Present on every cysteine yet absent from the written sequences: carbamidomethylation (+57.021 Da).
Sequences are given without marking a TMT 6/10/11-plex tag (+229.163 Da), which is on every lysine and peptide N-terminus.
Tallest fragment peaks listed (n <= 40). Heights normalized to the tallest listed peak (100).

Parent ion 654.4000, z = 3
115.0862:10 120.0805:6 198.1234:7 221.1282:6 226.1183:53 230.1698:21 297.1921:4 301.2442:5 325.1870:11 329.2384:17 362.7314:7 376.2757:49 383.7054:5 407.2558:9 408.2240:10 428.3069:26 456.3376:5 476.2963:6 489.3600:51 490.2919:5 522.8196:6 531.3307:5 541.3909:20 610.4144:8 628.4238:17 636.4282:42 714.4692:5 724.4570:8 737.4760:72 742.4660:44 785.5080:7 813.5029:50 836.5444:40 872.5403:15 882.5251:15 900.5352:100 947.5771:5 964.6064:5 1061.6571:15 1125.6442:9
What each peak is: 120.0805 imm. F, 198.1234 internal-PQ-CO, 226.1183 internal-PQ, 230.1698 intact tag, 301.2442 a1, 325.1870 internal-PQV, 329.2384 b1, 376.2757 y1, 428.3069 b2, 489.3600 y2, 522.8196 y7-NH3++, 531.3307 y7++, 541.3909 b3, 610.4144 b4-H2O, 628.4238 b4, 636.4282 y3, 714.4692 a5, 724.4570 b5-H2O, 737.4760 y4, 742.4660 b5, 785.5080 a6, 813.5029 b6, 836.5444 y5, 872.5403 a7, 882.5251 b7-H2O, 900.5352 b7, 947.5771 y6-NH3, 964.6064 y6, 1061.6571 y7, 1125.6442 b9
Interpretation: VVLSNASPQVTFLK
Assignment confidence: very strong
Formula: C85[13C]8H155N19[15N]2O24
Bond coverage: 13 of 13
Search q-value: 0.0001
From protein: Pyridine nucleotide-disulfide oxidoreductase domain-containing protein 2 (PYROXD2, A0ABI7YAR8)
Taxon: Felis catus
Observed mass: 1960.178 Da
Order not shown by the fragments: none

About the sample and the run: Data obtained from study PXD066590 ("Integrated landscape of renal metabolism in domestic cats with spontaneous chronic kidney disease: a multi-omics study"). The biological material was derived from Felis catus. Experimental condition: material: kidney medulla. Digest: trypsin. The instrument in this experiment was Orbitrap Fusion Lumos.